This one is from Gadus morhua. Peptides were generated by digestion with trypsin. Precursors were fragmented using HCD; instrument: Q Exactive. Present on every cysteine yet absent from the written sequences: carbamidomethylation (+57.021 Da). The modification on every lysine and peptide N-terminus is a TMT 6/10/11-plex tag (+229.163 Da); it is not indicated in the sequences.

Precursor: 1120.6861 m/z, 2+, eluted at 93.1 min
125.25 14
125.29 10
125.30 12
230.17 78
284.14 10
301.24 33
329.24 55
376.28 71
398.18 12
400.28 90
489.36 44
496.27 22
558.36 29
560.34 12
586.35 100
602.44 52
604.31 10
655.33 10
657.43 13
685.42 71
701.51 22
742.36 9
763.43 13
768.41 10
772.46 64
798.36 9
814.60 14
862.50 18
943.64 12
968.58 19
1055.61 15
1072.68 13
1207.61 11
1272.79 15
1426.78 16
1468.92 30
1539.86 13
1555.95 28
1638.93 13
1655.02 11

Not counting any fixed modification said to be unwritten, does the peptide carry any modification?
No modification to report.

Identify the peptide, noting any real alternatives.
VAWVSPVSLEELVLLK 99%

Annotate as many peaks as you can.
230.17 [cleaved tag], 301.24 [a1], 329.24 [b1], 376.28 [y1], 400.28 [b2], 489.36 [y2], 558.36 [a3], 586.35 [b3], 602.44 [y3], 655.33 [int PVSLEE], 657.43 [a4], 685.42 [b4], 701.51 [y4], 772.46 [b5], 814.60 [y5], 943.64 [y6], 968.58 [b7], 1055.61 [b8], 1072.68 [y7], 1272.79 [y9], 1426.78 [b11], 1468.92 [y11], 1539.86 [b12], 1555.95 [y12], 1638.93 [b13], 1655.02 [y13]

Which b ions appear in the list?
b1, b2, b3, b4, b5, b7, b8, b11, b12 and b13.

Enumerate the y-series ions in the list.
y1, y2, y3, y4, y5, y6, y7, y9, y11, y12 and y13.

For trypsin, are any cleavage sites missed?
Missed sites: 0.

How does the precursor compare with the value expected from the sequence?
Expected m/z 1120.6871; deviation -0.9 ppm.